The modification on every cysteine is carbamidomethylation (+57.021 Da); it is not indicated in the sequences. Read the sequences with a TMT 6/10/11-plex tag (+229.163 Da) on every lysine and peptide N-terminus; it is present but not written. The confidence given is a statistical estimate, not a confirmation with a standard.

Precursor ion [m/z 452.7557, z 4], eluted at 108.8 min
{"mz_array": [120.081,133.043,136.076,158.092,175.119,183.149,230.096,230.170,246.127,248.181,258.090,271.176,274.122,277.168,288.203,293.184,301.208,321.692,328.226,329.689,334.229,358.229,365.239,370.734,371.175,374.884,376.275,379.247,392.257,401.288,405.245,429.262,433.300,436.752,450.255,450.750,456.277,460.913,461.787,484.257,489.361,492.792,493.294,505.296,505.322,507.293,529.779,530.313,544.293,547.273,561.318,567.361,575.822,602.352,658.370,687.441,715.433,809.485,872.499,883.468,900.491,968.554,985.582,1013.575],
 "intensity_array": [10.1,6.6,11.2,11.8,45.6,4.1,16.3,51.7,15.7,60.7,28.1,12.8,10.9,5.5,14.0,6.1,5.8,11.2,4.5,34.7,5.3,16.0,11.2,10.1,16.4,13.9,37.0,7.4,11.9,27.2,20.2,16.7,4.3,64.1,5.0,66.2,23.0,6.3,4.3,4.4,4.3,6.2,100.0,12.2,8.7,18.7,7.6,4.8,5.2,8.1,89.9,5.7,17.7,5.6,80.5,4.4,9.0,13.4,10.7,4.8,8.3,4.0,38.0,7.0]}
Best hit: SRPLGCLHPCILR (almost certain, 99%)
Error: +1.4 ppm
Share of listed intensity explained: 50%
Cleavages seen: 8 of 12
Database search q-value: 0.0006
From protein: NF-X1-type zinc finger protein NFXL1 (NFXL1, Q6ZNB6)
Position in protein: 708-720
Species: Homo sapiens
Order not shown by the fragments: S1-G5
Annotation: {"133.043": "Imm-C(cam)", "158.092": "y1-NH3", "175.119": "y1", "230.170": "tag ion", "271.176": "y2-NH3", "277.168": "b3-NH3++", "288.203": "y2", "329.689": "y5++", "370.734": "b5++", "371.175": "internal PCI", "401.288": "y3", "450.750": "b6++", "456.277": "b2-NH3", "484.257": "internal PCIL", "507.293": "b7++", "544.293": "y4-NH3", "561.318": "y4", "575.822": "b8++", "658.370": "y5", "872.499": "a6", "883.468": "b6-NH3", "900.491": "b6", "985.582": "a7", "1013.575": "b7"}

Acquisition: This one is from Homo sapiens. Proteins were digested with trypsin. MS/MS on Q Exactive, fragmentation by HCD.